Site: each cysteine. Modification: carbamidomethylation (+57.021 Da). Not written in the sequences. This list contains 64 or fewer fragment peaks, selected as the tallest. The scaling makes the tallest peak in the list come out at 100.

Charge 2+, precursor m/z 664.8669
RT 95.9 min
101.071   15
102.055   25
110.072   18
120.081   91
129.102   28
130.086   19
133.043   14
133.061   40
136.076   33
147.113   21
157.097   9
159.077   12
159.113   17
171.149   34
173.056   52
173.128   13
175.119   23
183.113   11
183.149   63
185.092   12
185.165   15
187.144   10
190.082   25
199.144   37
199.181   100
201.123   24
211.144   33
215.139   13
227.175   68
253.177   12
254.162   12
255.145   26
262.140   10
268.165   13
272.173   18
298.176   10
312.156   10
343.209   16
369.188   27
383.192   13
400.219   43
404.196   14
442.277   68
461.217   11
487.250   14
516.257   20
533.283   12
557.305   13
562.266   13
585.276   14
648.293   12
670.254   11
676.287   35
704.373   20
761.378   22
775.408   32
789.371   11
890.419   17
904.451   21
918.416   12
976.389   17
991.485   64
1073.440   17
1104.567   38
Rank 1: VVITGMGALSPIGN (prob. 0.80)
Observed mass: 1327.719 Da
Peak identities: 133.061 y1+, 190.082 y2+, 400.219 y4+, 487.250 y5+, 199.144 b2+, 173.056 y2-NH3+, 383.192 y4-NH3+, 171.149 a2+

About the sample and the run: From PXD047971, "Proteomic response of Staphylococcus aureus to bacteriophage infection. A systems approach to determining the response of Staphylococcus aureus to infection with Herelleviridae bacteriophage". The sample was prepared from Staphylococcus aureus. The study asks how a phage-resistant clinical Staphylococcus aureus strain of sequence type 239 responds to infection with a Herelleviridae phage. Exponential cultures were either infected with phage vB_SauM-515A1 at MOI 10 or left uninfected for 30 min, in three biological replicates, and analysed by proteomics alongside transcriptomics. Sample conditions: strain: SA191REV (sequence type 239); material: cells; medium: LB. Digestion enzyme: trypsin. Acquisition was done on Q Exactive HF.